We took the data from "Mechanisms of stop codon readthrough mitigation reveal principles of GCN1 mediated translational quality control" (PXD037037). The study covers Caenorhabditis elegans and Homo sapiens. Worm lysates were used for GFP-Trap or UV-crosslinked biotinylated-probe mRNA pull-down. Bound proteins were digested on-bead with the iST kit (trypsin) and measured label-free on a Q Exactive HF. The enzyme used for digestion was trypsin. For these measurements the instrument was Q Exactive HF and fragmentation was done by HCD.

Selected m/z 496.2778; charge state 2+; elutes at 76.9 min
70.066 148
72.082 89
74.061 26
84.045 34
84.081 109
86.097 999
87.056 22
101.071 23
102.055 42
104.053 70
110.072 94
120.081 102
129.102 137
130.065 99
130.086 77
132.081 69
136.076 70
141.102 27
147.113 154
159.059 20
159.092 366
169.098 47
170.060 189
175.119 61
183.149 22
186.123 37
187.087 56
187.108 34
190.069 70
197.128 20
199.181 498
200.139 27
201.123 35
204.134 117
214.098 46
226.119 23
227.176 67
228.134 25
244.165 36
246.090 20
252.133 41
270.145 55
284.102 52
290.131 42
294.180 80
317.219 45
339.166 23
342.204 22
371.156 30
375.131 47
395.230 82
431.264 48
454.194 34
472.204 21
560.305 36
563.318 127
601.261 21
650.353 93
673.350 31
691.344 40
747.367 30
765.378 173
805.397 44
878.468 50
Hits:
- LLDSPATFK	almost certain, 99%
Molecular formula: C46H74N10O14
Theoretical neutral mass: 990.5386 Da
Explained intensity: 58%
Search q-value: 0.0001
Neutral mass: 990.541 Da
Stretches of unproven order: P5-A6
Peak labels:
86.10 → L/I immonium
199.18 → a2
765.38 → y7
147.11 → y1
70.07 → P immonium
129.10 → y1-18
563.32 → y5
84.08 → K-17 immonium
120.08 → F immonium
650.35 → y6
395.23 → y3
294.18 → y2
130.09 → y1-17
227.18 → b2
270.15 → internal PAT
878.47 → y8
169.10 → internal PA
252.13 → internal PAT-18
371.16 → internal DSPA
747.37 → y7-18
141.10 → internal PA-28
74.06 → T immonium
342.20 → b3